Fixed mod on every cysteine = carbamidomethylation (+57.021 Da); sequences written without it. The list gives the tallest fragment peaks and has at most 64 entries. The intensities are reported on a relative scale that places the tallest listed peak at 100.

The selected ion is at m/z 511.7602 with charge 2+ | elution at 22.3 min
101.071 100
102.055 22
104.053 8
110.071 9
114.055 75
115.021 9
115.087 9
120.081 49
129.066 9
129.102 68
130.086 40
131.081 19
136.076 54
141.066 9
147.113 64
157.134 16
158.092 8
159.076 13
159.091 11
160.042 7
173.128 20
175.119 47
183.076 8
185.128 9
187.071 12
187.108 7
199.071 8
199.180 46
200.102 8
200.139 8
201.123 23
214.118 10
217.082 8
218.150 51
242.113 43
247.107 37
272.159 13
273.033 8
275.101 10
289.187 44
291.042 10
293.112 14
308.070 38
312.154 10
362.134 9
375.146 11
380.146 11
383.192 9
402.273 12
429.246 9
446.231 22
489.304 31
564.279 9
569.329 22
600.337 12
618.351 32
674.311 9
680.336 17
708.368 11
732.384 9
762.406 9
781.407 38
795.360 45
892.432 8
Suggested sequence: [+42.0106]-AQYESIAAK 65%; else [+42.0106]-AQYESLAAK 35%
Measured neutral mass: 1021.506 Da
Fragment assignments (best match): imm(Q) = 101.071, imm(E) = 102.055, b1+ = 114.055, y1-H2O+ = 129.102, y1-NH3+ = 130.086, imm(Y) = 136.076, y1+ = 147.113, internal IA-CO = 157.134, internal IA = 185.128, internal ES-H2O = 199.071, y2-H2O+ = 200.139, y2-NH3+ = 201.123, a2+ = 214.118, internal ES = 217.082, y2+ = 218.150, b2+ = 242.113, y3-NH3+ = 272.159, internal YE-H2O = 275.101, y3+ = 289.187, internal YE = 293.112, internal YES-H2O = 362.134, internal YES = 380.146, y4+ = 402.273, y8-H2O++ = 446.231, y5+ = 489.304, y6-H2O+ = 600.337, y6+ = 618.351, y7+ = 781.407, y8-NH3+ = 892.432

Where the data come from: The sample is from Homo sapiens. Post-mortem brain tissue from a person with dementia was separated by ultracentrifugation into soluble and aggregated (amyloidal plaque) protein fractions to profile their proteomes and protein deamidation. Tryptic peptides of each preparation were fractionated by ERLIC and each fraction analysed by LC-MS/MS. Recorded for this sample: run type: fraction series; material: post-mortem brain tissue; clinical group: dementia; fraction: ERLIC fraction 07. Proteins were subjected to digestion with trypsin. Dissociation method: HCD.